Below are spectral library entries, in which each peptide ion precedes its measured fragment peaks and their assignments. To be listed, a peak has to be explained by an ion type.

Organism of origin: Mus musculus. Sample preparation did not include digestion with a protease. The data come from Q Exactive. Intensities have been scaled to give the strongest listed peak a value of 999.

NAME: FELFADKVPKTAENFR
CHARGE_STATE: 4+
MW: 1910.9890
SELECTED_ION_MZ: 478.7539
m/z	Relative	assignment
120.080	999	immonium F
962.498	446	y8
1375.726	239	y12
1746.907	207	y15-18
249.122	185	a2
1522.787	185	y13
737.355	158	y6
1635.873	111	y14
277.117	107	b2
233.164	102	internal LF-28
636.305	89	y5
226.154	74	internal PK
565.266	59	y4
414.233	52	internal ADKV
508.271	49	y13^3
197.127	49	internal VP
1061.557	49	y9
175.118	47	y1
595.332	41	y10^2
462.234	39	internal FADK
652.849	36	y11^2
436.227	35	y3
865.446	32	y7
244.128	32	internal DK
261.158	32	internal LF
390.201	25	b3
472.750	25	y8-18^2
END
Confidence: 99%